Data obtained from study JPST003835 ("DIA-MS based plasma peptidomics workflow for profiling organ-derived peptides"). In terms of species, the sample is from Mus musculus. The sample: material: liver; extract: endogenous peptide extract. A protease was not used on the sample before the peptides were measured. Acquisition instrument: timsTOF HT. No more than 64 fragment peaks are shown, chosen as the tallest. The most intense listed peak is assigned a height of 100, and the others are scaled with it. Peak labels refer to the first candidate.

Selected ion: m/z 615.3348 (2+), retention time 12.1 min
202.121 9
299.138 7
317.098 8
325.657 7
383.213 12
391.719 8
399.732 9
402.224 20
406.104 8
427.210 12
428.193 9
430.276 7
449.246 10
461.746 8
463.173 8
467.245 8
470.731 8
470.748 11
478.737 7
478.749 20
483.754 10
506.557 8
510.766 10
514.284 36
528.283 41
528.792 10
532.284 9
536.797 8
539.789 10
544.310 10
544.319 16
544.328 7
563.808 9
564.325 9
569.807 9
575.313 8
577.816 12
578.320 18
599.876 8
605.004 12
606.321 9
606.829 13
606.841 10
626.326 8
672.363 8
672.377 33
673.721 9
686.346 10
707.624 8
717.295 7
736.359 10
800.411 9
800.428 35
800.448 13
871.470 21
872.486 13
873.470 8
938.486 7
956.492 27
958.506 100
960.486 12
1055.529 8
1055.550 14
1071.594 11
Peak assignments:
430.276	y4
544.319	y5 +N
672.377	y6 +Q
800.428	y7 +Q
871.470	y8 +A
958.506	y9 +S
1071.594	y10 +I
686.346	b7
956.492	b9 +NR
478.749	b9²⁺
1055.550	b10 +V
528.283	b10²⁺
577.816	b11²⁺ +V
470.748	y9-H2O²⁺
938.486	b9-H2O
606.321	parent-H2O²⁺
Top candidate: TGISAQQNRVVG
Probability: 0.99
Mods: none
Elemental formula: C50H88N18O18
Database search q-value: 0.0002
Neutral mass: 1228.655 Da
Residues the ladder does not order: T1-G2